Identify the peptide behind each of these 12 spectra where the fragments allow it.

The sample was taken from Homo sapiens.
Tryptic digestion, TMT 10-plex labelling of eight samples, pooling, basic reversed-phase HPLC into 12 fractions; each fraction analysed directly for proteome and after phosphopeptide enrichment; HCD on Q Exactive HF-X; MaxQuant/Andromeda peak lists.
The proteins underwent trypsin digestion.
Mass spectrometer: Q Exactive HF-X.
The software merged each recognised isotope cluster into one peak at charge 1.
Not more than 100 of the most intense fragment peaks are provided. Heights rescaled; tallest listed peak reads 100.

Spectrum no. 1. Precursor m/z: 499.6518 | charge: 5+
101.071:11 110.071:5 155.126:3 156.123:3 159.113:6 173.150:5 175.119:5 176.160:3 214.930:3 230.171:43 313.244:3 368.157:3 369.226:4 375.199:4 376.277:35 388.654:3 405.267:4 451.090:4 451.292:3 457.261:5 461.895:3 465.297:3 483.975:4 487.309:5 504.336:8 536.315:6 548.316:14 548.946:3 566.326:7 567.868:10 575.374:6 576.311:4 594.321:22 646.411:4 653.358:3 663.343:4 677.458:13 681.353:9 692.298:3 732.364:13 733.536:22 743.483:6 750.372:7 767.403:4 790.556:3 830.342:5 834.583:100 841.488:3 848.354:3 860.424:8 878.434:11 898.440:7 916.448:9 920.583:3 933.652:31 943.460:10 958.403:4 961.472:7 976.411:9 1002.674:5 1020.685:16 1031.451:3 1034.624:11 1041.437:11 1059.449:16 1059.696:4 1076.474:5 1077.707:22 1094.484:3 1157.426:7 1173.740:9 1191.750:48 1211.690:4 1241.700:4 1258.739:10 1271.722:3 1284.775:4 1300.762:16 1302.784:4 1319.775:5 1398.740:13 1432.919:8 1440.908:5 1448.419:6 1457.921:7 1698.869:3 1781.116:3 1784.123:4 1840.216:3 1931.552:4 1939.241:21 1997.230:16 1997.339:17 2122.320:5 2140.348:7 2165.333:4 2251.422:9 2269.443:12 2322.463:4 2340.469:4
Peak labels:
y3: 834.583
y8: 1191.750
tag ion: 230.171
y1: 376.277
y4: 933.652
y2: 733.536
b4-H3PO4: 594.321
y6: 1077.707
y5: 1020.685
imm. Q: 101.071
y7++: 567.868
y8-H2O: 1173.740
b7-H3PO4: 976.411
b5-H3PO4: 681.353
b8-H2O: 1157.426
y5-H2O: 1002.674
imm. H: 110.071
b3-H3PO4: 457.261
y6-H2O: 1059.696
y9-NH3: 1302.784
b6-H3PO4: 848.354
b4: 692.298
Proposed peptide: (+229.16)-ASS(+79.97)HSS(+79.97)QTQGGGSVTK(+229.16)K(+229.16)
Est. probability: 45%
Could also be: (+229.16)-AS(+79.97)SHSS(+79.97)QTQGGGSVTK(+229.16)K(+229.16), 40%
These differ only in where the modification sits.

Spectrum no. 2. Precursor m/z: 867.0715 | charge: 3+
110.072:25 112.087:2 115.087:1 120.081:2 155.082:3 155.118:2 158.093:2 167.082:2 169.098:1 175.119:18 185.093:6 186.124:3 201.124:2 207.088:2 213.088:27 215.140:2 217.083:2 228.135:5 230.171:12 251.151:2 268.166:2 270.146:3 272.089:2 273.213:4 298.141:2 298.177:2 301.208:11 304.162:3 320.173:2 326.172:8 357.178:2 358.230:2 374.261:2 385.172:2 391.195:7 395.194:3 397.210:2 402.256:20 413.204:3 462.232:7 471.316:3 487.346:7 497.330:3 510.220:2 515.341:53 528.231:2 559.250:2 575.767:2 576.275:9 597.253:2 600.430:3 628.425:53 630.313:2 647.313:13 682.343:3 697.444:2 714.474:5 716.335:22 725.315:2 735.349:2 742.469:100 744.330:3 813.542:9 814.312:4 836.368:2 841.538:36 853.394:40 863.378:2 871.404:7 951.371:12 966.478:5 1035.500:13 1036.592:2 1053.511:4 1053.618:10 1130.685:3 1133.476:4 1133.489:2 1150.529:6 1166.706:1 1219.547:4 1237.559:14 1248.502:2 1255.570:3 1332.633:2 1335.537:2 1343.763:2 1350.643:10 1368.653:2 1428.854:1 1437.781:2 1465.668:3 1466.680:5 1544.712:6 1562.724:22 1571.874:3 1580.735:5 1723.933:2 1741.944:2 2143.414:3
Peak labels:
b5: 742.469
b4: 628.425
b3: 515.341
y8-H3PO4: 853.394
b6: 841.538
int(PD): 213.088
imm. H: 110.072
y7-H3PO4: 716.335
b2: 402.256
y1: 175.119
y6: 647.313
y8: 951.371
tag ion: 230.171
b1: 301.208
b8: 1053.618
y5: 576.275
a6: 813.542
int(PDL): 326.172
a3: 487.346
y3: 391.195
y4: 462.232
int(PD-CO): 185.093
a5: 714.474
int(LN): 228.135
y9-H3PO4: 966.478
y10-H3PO4: 1053.511
a1: 273.213
y7: 814.312
y10-H2O: 1133.476
b3-H2O: 497.330
a4: 600.430
y2: 304.162
y1-NH3: 158.093
int(SI): 201.124
y12-H3PO4: 1335.537
y11-H2O: 1248.502
a2: 374.261
int(IH): 251.151
b8-NH3: 1036.592
int(SE): 217.083
b12-H3PO4: 1437.781
imm. R-NH3: 112.087
y5-NH3: 559.250
int(TL): 215.140
b9: 1166.706
Proposed peptide: (+229.16)-ATLLNVPDLS(+79.97)DSIHS(+79.97)ANASER
Est. probability: 75%
Could also be: (+229.16)-ATLLNVPDLSDS(+79.97)IHS(+79.97)ANASER, 25%
These differ only in where the modification sits.

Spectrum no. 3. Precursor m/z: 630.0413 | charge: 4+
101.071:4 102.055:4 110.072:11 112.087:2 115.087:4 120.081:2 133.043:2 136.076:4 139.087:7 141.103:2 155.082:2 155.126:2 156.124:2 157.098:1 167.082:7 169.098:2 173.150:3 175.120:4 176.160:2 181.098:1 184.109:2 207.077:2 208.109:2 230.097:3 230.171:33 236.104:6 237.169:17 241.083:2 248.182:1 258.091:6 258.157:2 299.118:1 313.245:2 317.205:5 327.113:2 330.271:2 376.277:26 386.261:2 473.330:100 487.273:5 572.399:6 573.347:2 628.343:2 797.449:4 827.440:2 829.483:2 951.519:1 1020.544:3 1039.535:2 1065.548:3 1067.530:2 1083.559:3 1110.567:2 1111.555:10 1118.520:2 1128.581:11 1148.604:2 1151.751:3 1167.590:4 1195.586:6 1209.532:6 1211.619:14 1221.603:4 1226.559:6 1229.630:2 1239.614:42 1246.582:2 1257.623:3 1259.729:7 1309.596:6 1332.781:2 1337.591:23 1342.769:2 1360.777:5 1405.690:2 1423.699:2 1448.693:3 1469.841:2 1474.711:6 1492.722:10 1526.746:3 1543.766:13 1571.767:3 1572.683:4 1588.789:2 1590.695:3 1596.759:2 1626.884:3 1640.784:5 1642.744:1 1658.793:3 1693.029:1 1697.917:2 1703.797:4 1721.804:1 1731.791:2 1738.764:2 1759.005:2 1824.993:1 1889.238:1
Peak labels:
y2: 473.330
b10-H3PO4: 1239.614
tag ion: 230.171
y1: 376.277
b10: 1337.591
y2++: 237.169
b9-H3PO4: 1111.555
a10: 1309.596
int(PC(+57.02)): 258.091
y3: 572.399
b9: 1209.532
b3-H3PO4: 487.273
b1: 317.205
b6-H3PO4: 797.449
imm. Q: 101.071
int(PC(+57.02)-CO): 230.097
b13-H3PO4: 1590.695
imm. C(cam): 133.043
y5: 829.483
int(GP): 155.082
b12-H3PO4: 1423.699
imm. R-NH3: 112.087
b8-H3PO4: 951.519
Proposed peptide: (+229.16)-STS(+79.97)GPRPGC(+57.02)QPSS(+79.97)PC(+57.02)VPK(+229.16)
Est. probability: 50%
Could also be: (+229.16)-ST(+79.97)SGPRPGC(+57.02)QPSS(+79.97)PC(+57.02)VPK(+229.16), 35%; (+229.16)-STS(+79.97)GPRPGC(+57.02)QPS(+79.97)SPC(+57.02)VPK(+229.16), 5%
These differ only in where the modification sits.

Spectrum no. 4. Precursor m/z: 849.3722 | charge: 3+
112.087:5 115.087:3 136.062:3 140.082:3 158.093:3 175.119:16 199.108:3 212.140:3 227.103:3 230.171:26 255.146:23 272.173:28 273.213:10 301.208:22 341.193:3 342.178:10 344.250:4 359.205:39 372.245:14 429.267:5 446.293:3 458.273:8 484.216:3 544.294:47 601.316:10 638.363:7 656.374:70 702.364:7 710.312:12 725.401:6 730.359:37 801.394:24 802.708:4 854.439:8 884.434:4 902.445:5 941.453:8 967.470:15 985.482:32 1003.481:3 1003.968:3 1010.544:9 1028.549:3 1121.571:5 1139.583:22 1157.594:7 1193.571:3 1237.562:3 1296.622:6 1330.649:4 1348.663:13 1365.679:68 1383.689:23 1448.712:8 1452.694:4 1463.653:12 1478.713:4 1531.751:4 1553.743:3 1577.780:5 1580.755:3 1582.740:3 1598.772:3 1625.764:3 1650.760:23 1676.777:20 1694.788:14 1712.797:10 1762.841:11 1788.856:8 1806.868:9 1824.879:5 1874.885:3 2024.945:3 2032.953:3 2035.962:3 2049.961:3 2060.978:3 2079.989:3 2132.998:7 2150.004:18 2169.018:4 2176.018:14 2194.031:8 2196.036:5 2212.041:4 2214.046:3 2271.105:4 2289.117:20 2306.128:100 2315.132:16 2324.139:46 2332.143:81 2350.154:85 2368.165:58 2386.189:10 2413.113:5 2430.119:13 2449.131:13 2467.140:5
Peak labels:
y6: 656.374
y12-H3PO4: 1365.679
b4: 544.294
y3: 359.205
b6: 730.359
b9-H3PO4: 985.482
y2: 272.173
tag ion: 230.171
b7: 801.394
y2-NH3: 255.146
b1: 301.208
y10-H3PO4: 1139.583
y1: 175.119
b2: 372.245
y12: 1463.653
a1: 273.213
b5: 601.316
y3-NH3: 342.178
y9-H3PO4: 1010.544
y8-H3PO4: 854.439
y4: 458.273
a6: 702.364
y6-H2O: 638.363
y7-H3PO4: 725.401
b3: 429.267
b8: 902.445
imm. R-NH3: 112.087
a2: 344.250
b8-H2O: 884.434
y1-NH3: 158.093
y10: 1237.562
y3-H2O: 341.193
b14-H3PO4: 1625.764
Proposed peptide: (+229.16)-AAGDGEATT(+79.97)PEERES(+79.97)PTVSPR
Est. probability: 98%

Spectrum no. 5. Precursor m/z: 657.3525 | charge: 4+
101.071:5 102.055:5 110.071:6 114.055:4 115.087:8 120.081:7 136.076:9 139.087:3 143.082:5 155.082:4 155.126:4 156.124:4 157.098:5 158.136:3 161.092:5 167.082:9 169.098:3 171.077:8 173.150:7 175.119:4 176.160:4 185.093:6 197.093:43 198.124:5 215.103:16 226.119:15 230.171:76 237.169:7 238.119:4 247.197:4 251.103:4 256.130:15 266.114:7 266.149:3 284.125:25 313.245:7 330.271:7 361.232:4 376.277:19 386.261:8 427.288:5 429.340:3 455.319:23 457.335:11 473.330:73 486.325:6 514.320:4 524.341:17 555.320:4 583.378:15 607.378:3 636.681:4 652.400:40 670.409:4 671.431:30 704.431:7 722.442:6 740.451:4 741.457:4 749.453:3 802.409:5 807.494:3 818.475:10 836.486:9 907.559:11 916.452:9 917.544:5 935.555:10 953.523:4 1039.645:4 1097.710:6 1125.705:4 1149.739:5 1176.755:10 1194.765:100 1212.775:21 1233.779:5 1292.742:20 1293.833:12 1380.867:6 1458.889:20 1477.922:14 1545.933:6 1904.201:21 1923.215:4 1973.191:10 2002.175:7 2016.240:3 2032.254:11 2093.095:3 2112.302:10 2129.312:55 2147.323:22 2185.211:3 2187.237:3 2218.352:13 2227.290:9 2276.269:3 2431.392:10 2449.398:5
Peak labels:
y7-H3PO4: 1194.765
tag ion: 230.171
y2: 473.330
b2-H2O: 197.093
y4: 671.431
b3-H2O: 284.125
y2-H2O: 455.319
y7: 1292.742
y1: 376.277
b2: 215.103
int(PQK(+229.16)): 583.378
y10-H3PO4: 1477.922
y8-H3PO4: 1293.833
y14-H3PO4: 2227.290
y2++: 237.169
y12-H3PO4: 2002.175
y9-H3PO4: 1380.867
y6-H3PO4: 1097.710
imm. Q: 101.071
b1: 114.055
b7-H3PO4: 953.523
int(SPQK(+229.16)): 670.409
y5-H3PO4: 740.451
Proposed peptide: (+42.01)-ATSPQK(+229.16)S(+79.97)PSVPK(+229.16)S(+79.97)PTPK(+229.16)
Est. probability: 70%
Could also be: (+42.01)-ATS(+79.97)PQK(+229.16)SPSVPK(+229.16)S(+79.97)PTPK(+229.16), 25%
These differ only in where the modification sits.

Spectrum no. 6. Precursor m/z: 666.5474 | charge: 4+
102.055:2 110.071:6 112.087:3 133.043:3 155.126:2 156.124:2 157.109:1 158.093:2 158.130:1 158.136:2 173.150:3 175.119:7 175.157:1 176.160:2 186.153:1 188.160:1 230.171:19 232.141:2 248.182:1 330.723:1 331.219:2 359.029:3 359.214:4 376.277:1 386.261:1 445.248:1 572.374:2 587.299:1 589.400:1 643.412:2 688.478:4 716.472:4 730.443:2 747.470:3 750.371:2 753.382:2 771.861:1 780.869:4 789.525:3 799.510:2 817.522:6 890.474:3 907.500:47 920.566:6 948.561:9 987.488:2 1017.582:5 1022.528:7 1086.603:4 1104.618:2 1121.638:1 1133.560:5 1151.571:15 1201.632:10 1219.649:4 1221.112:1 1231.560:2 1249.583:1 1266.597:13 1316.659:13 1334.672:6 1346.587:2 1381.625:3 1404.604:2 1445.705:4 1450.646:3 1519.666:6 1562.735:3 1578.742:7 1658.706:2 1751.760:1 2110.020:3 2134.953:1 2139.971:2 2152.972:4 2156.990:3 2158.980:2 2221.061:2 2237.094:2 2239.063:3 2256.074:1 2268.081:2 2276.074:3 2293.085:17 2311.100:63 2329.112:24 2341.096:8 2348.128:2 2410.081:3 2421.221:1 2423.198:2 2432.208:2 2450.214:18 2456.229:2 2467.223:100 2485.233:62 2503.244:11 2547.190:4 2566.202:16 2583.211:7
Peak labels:
y6: 907.500
tag ion: 230.171
y8: 1151.571
y9: 1266.597
b4: 948.561
y7: 1022.528
y1: 175.119
b3: 817.522
a4: 920.566
b5-H3PO4: 1017.582
y8-H2O: 1133.560
a2: 688.478
b2: 716.472
b1: 359.214
y11-H3PO4: 1450.646
y6-NH3: 890.474
imm. C(cam): 133.043
a3: 789.525
y10: 1381.625
y5: 747.470
imm. R-NH3: 112.087
a1: 331.219
y3-NH3: 572.374
y4-NH3: 643.412
imm. E: 102.055
y2: 232.141
y5-NH3: 730.443
b3-H2O: 799.510
y1-NH3: 158.093
b10-H3PO4: 1658.706
y6-H2O++: 445.248
y9-NH3: 1249.583
y4++: 330.723
y1-H2O: 157.109
y3: 589.400
Proposed peptide: (+229.16)-EK(+229.16)TMS(+79.97)S(+79.97)DDEDC(+57.02)SAK(+229.16)GR
Est. probability: 99%

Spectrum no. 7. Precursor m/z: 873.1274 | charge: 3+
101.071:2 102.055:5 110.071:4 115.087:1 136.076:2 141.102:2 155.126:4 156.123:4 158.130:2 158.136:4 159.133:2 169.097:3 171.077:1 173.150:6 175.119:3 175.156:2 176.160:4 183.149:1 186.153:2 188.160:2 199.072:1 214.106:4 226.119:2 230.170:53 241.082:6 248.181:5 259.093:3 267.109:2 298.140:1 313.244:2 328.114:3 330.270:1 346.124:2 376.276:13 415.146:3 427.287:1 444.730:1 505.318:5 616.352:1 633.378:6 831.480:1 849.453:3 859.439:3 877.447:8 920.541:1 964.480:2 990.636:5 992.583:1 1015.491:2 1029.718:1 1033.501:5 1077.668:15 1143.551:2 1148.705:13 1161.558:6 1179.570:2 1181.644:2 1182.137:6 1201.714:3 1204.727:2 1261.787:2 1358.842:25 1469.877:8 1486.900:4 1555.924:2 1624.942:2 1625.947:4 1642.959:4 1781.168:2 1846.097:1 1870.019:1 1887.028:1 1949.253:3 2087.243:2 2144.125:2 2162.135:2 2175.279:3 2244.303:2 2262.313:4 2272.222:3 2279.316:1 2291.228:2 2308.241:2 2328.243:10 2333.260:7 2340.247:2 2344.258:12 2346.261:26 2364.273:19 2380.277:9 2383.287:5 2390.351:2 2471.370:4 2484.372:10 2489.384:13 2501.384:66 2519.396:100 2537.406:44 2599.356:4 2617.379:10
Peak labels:
tag ion: 230.170
y8: 1358.842
y5: 1077.668
y6: 1148.705
y1: 376.276
precursor: 2617.379
b6: 877.447
y9-NH3: 1469.877
y3: 633.378
b2-H2O: 241.082
b9-H3PO4: 1161.558
b8-H3PO4: 1033.501
y4: 990.636
y2: 505.318
a1: 102.055
y11-H3PO4: 1642.959
y9: 1486.900
b4-H2O: 415.146
b6-H2O: 859.439
b2: 259.093
a6: 849.453
b3-H2O: 328.114
b16-H3PO4: 2144.125
y10-H3PO4: 1555.924
b7: 964.480
imm. Q: 101.071
b3: 346.124
y13-H3PO4: 2087.243
y16-H3PO4: 2390.351
y7: 1261.787
b14-H3PO4: 1887.028
y3-NH3: 616.352
Proposed peptide: (+42.01)-SESSSK(+229.16)SS(+79.97)QPLASK(+229.16)QEK(+229.16)
Est. probability: 95%

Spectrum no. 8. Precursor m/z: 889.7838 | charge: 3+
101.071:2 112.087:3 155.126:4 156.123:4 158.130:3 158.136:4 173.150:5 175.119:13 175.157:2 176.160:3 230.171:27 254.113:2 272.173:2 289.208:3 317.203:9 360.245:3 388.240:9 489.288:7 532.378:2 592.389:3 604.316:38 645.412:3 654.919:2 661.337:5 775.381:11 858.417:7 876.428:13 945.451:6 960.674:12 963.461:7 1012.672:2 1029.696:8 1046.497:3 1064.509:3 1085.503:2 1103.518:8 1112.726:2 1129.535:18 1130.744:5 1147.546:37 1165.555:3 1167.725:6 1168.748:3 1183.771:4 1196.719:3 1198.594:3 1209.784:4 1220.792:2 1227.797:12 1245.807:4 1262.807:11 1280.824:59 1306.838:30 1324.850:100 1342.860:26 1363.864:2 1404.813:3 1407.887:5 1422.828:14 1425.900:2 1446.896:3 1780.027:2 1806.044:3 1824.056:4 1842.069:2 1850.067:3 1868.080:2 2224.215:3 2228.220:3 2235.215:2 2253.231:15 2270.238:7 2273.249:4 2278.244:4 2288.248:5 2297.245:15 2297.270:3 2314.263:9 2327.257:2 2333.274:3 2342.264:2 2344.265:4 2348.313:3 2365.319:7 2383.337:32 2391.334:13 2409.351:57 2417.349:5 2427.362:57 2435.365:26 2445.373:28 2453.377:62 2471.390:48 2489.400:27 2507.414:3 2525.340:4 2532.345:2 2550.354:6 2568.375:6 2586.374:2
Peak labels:
y8-H3PO4: 1324.850
b4: 604.316
b10-H3PO4: 1147.546
tag ion: 230.171
y8: 1422.828
y1: 175.119
b7: 876.428
y7-H3PO4: 1227.797
y4: 960.674
b6: 775.381
b1: 317.203
b2: 388.240
y5-H3PO4: 1029.696
b8: 963.461
b7-H2O: 858.417
b3: 489.288
b8-H2O: 945.451
y6-H3PO4: 1130.744
b5: 661.337
y8-H2O: 1404.813
b9: 1064.509
b9-H2O: 1046.497
a1: 289.208
imm. R-NH3: 112.087
a2: 360.245
y2: 532.378
Proposed peptide: (+229.16)-SATDGNTSTT(+79.97)PPTS(+79.97)AK(+229.16)K(+229.16)R
Est. probability: 90%

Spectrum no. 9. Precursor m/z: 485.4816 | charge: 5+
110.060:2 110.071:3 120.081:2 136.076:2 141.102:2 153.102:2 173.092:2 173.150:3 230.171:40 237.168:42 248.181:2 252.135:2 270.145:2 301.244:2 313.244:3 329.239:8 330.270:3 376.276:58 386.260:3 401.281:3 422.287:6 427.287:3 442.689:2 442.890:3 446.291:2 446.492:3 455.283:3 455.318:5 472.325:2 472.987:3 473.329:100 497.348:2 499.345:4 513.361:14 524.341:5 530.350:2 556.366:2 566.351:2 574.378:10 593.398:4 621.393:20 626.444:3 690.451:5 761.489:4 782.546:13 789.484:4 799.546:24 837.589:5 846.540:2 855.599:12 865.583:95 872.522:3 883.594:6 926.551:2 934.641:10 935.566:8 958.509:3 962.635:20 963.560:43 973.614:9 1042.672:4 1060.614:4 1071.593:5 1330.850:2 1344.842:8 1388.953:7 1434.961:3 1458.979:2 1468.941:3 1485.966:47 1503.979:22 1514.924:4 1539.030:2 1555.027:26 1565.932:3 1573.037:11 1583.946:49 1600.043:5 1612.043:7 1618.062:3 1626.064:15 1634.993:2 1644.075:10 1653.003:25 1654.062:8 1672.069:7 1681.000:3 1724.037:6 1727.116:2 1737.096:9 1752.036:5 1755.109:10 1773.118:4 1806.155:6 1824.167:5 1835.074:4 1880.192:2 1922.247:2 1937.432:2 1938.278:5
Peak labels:
y2: 473.329
b6-H3PO4: 865.583
y1: 376.276
b10-H3PO4: 1583.946
b6: 963.560
y2++: 237.168
tag ion: 230.171
b7-H3PO4: 962.635
b3: 513.361
b5: 782.546
y3: 574.378
a6: 935.566
b1: 329.239
y2-H2O: 455.318
b12-H3PO4: 1752.036
b9: 1514.924
b7: 1060.614
b4: 626.444
b11-H3PO4: 1681.000
a1: 301.244
int(PAT): 270.145
y3-H2O: 556.366
int(AT): 173.092
b8-H3PO4++: 530.350
int(PAT-H2O): 252.135
Proposed peptide: (+229.16)-VAIIRT(+79.97)PPK(+229.16)S(+79.97)PATPK(+229.16)
Est. probability: 90%
Could also be: (+229.16)-VAIIRT(+79.97)PPK(+229.16)SPAT(+79.97)PK(+229.16), 5%
These differ only in where the modification sits.

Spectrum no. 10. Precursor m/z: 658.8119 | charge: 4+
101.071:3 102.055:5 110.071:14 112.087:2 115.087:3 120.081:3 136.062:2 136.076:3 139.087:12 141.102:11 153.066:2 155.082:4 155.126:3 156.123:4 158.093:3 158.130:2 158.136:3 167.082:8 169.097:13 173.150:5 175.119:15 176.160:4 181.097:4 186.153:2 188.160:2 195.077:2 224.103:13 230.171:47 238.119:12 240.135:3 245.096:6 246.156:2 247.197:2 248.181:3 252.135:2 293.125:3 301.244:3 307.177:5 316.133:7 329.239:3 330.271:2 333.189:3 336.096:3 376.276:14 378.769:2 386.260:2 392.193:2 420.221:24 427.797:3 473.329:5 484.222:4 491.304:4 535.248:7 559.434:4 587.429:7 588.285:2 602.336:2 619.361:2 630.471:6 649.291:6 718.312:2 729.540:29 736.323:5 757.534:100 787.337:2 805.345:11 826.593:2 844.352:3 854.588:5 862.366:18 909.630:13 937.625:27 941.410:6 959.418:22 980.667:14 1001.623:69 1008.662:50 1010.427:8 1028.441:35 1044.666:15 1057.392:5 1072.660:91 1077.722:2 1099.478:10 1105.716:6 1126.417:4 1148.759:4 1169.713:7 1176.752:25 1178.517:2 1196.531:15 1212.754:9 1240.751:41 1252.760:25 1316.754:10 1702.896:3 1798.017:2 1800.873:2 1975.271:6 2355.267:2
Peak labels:
b3: 757.534
b6: 1072.660
b5: 1001.623
b6-CH4SO: 1008.662
tag ion: 230.171
b8: 1240.751
a3: 729.540
b5-CH4SO: 937.625
b8-CH4SO: 1176.752
y4: 420.221
y10-H3PO4: 959.418
y9-H3PO4: 862.366
a6: 1044.666
y1: 175.119
int(AP): 169.097
y8-H3PO4: 805.345
int(AP-CO): 141.102
a8: 1212.754
b7: 1169.713
y5: 535.248
b1: 587.429
int(PM(+15.99)A): 316.133
y6: 649.291
int(PM(+15.99)): 245.096
b7-CH4SO: 1105.716
a2: 630.471
y10: 1057.392
y7: 736.323
b4: 854.588
int(PM(+15.99)APA): 484.222
int(PG): 155.082
y11-H3PO4: 1126.417
a1: 559.434
y1-NH3: 158.093
y3: 333.189
int(PAS(+79.97)): 336.096
b4++: 427.797
int(APA): 240.135
imm. R-NH3: 112.087
y2: 246.156
a4: 826.593
y7-H2O: 718.312
Proposed peptide: (+229.16)-K(+229.16)AVPM(+15.99)APAPAS(+79.97)PGS(+79.97)SNDSSAR
Est. probability: 90%
Could also be: (+229.16)-K(+229.16)AVPM(+15.99)APAPAS(+79.97)PGSS(+79.97)NDSSAR, 10%
These differ only in where the modification sits.

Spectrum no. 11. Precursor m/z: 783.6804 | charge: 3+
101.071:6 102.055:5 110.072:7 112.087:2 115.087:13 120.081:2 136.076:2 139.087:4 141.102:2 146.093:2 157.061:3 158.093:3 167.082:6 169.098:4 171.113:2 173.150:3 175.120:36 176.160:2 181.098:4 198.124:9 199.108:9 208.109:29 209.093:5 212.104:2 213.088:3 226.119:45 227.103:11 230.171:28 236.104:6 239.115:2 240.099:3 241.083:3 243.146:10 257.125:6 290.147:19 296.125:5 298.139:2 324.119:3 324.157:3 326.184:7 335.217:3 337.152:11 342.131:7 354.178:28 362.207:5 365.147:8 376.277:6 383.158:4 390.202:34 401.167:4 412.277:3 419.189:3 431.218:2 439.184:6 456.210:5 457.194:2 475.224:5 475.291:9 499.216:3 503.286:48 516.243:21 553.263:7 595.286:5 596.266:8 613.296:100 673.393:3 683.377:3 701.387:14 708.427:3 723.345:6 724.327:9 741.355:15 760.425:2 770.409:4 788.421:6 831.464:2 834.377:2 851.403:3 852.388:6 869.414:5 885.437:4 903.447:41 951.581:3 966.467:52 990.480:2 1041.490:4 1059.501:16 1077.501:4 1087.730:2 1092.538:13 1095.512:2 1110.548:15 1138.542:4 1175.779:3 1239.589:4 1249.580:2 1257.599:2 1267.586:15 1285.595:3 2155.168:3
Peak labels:
y5: 613.296
y8: 966.467
b2: 503.286
int(PQ): 226.119
b6: 903.447
y1: 175.120
b1: 390.202
int(PQQ): 354.178
tag ion: 230.171
y4: 516.243
y2: 290.147
b8-H3PO4: 1059.501
y6: 741.355
b4: 701.387
int(PE): 227.103
int(PQ-CO): 198.124
int(PT): 199.108
y6-NH3: 724.327
a2: 475.291
y5-NH3: 596.266
int(PED): 342.131
b5: 788.421
int(PPED): 439.184
y7-NH3: 852.388
y6-H2O: 723.345
int(QQ): 257.125
imm. Q: 101.071
a1: 362.207
y5-H2O: 595.286
int(PE-H2O): 209.093
y8-NH3++: 475.224
imm. E: 102.055
y7: 869.414
b6-H2O: 885.437
b5-H2O: 770.409
y9-H2O: 1077.501
int(PT-H2O): 181.098
int(PTSD): 401.167
y4-NH3: 499.216
int(PEP): 324.157
y3: 419.189
int(PED-H2O): 324.119
b4-H2O: 683.377
a4: 673.393
y1-NH3: 158.093
b10-H3PO4: 1285.595
y7-H2O: 851.403
imm. R-NH3: 112.087
b7: 990.480
y9: 1095.512
int(PT-CO): 171.113
a5: 760.425
Proposed peptide: (+229.16)-C(+57.02)LPTSDSS(+79.97)PEPQQPPEDR
Est. probability: 98%

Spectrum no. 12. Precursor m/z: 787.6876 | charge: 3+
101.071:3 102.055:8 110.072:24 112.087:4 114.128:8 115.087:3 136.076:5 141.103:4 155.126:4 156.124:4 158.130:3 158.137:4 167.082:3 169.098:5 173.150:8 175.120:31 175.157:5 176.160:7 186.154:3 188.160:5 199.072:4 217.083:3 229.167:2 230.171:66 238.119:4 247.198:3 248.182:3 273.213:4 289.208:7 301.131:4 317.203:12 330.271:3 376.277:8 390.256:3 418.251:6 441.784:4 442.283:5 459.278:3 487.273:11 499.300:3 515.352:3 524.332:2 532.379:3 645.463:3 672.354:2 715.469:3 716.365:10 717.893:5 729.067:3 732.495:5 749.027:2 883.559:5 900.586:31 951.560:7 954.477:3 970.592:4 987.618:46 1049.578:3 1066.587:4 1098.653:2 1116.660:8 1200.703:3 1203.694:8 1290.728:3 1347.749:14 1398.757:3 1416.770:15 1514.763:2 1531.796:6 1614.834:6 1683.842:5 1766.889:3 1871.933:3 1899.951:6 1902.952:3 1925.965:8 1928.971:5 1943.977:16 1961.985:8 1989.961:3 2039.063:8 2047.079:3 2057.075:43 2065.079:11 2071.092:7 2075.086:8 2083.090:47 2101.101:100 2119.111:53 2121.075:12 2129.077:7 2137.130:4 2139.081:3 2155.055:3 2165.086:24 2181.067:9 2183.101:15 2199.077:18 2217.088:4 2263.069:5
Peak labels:
tag ion: 230.171
y7: 987.618
y6: 900.586
y1: 175.120
y12-H3PO4: 1416.770
y11: 1347.749
b1: 317.203
b3-H3PO4: 487.273
imm. E: 102.055
y8: 1116.660
y9: 1203.694
a1: 289.208
b2: 418.251
y13-H3PO4: 1531.796
y6-NH3: 883.559
y6-NH3++: 442.283
y4: 732.495
y7-NH3: 970.592
imm. R-NH3: 112.087
y3: 645.463
a2: 390.256
y4-NH3: 715.469
y2: 532.379
y10: 1290.728
y2-NH3: 515.352
y8-H2O: 1098.653
Proposed peptide: (+229.16)-STS(+79.97)M(+15.99)DS(+79.97)GSSESPASLK(+229.16)R
Est. probability: 95%